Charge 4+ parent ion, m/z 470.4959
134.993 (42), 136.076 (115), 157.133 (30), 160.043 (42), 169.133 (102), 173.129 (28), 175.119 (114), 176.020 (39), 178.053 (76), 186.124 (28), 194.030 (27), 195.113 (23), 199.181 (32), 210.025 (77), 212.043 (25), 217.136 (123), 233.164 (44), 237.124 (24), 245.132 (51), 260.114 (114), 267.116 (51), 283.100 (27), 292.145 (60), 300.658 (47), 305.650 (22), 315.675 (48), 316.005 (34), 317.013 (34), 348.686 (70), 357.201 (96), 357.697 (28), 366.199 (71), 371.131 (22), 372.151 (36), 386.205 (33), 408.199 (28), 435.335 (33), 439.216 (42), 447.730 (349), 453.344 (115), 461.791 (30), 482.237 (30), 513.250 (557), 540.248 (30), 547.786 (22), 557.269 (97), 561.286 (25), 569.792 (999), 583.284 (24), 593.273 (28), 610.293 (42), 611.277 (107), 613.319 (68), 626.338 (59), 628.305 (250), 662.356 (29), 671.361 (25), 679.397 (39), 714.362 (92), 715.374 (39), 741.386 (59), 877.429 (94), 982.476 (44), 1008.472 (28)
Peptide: AGKEGNAILMYTGNQRR
Estimated confidence: confident, 99%
Other candidates: n/a
Backbone bonds with an ion: 9 of 16; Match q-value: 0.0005; Observed mass: 1877.954 Da
Fragment annotation: 136.076 -> immonium Y; 175.119 -> y1; 186.124 -> int(GK); 217.136 -> int(LM-CO); 245.132 -> int(LM); 305.650 -> b7-H2O 2+; 315.675 -> y5 2+; 366.199 -> y6 2+; 372.151 -> int(EGNA); 386.205 -> b4; 439.216 -> y7-NH3 2+; 447.730 -> y7 2+; 513.250 -> y8 2+; 557.269 -> b6; 569.792 -> y9 2+; 610.293 -> b7-H2O; 611.277 -> b7-NH3; 613.319 -> y5-NH3; 626.338 -> y10 2+; 628.305 -> b7; 714.362 -> y6-NH3; 741.386 -> b8; 877.429 -> y7-NH3; 1008.472 -> y8-NH3

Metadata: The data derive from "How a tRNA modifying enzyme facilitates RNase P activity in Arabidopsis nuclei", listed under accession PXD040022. Organism of origin: Nicotiana benthamiana. Cleaved with trypsin. Note that the instrument was Q Exactive.